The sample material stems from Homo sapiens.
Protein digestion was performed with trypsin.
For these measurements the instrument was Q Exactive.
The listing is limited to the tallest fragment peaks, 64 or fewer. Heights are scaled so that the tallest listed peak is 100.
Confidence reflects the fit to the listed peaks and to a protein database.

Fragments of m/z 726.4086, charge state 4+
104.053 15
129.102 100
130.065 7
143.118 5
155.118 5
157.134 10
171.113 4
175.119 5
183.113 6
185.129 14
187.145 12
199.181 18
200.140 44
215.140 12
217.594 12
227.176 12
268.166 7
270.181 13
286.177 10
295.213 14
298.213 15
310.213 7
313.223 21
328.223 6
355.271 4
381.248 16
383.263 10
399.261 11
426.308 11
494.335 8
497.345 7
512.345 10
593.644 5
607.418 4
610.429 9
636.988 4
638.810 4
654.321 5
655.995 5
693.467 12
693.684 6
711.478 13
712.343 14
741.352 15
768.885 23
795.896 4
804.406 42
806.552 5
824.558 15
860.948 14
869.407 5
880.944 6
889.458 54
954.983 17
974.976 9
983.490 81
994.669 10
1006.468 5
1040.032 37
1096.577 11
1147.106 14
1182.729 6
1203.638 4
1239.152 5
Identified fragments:
y1: 175.119
y5: 654.321
y6: 741.352
y7: 869.407
y8: 1006.468
y10++: 638.810
y11++: 712.343
y12++: 768.885
y13++: 804.406
y14++: 860.948
y15++: 889.458
y16++: 954.983
y16+++: 636.988
y17++: 983.490
y17+++: 655.995
y18++: 1040.032
y18+++: 693.684
y19++: 1096.577
y20++: 1147.106
y21++: 1203.638
y22++: 1239.152
b2: 200.140
b3: 313.223
b4: 426.308
b5: 497.345
b6: 610.429
b7: 711.478
b8: 824.558
b10: 994.669
b12: 1182.729
y13-NH3++: 795.896
y15-NH3++: 880.944
y17-NH3++: 974.976
b2-NH3: 183.113
b3-H2O: 295.213
b7-H2O: 693.467
b8-H2O: 806.552
int LG-CO: 143.118
int IA-CO: 157.134
int LG: 171.113
int IA: 185.129
int LT-CO: 187.145
int LI-CO: 199.181
int LT: 215.140
int LI: 227.176
int ALT-H2O: 268.166
int ALT: 286.177
int LIA: 298.213
int LTL-H2O: 310.213
int LTL: 328.223
int KLI: 355.271
int IALT: 399.261
imm. M: 104.053
Putative IDs:
#1 AKLIALTLLGMGLALFRNHQSSYQTR (prob. 0.99)
Modified residues: none
Formula: C130H216N38O35S
Theoretical neutral mass: 2901.6011 Da
Precursor error: +1.4 ppm
Backbone bonds with an ion: 20 of 25
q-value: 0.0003
Measured neutral mass: 2901.605 Da
Residues the ladder does not order: A1-K2, R17-N18, S22-T25